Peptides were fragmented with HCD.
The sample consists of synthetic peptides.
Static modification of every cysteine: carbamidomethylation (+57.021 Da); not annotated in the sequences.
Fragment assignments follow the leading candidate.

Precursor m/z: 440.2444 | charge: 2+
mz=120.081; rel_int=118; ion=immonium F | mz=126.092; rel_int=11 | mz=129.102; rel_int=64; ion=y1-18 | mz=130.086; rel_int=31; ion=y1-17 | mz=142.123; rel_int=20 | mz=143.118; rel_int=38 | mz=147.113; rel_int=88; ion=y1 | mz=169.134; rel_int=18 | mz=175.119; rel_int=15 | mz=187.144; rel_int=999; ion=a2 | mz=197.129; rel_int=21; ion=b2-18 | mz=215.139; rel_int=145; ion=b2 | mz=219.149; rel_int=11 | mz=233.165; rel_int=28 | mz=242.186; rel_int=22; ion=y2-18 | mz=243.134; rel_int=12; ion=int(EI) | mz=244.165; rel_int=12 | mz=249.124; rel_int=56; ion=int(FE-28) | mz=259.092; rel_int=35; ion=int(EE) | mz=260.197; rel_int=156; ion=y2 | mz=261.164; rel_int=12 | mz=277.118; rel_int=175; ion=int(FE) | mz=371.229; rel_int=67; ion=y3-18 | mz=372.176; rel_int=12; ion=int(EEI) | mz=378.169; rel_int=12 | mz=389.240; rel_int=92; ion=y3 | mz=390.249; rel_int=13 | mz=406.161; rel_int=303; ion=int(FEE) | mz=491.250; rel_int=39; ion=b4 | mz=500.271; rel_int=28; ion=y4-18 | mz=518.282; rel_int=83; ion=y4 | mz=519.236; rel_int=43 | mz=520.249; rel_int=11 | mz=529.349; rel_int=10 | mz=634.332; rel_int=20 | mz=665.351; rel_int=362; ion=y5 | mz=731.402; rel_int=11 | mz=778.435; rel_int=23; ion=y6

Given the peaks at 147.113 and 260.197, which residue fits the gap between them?
The match is leucine or isoleucine (L/I): gap 113.084, residue mass 113.084.

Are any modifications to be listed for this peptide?
Nope.

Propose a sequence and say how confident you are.
TLFEEIK
Probability correct: 99%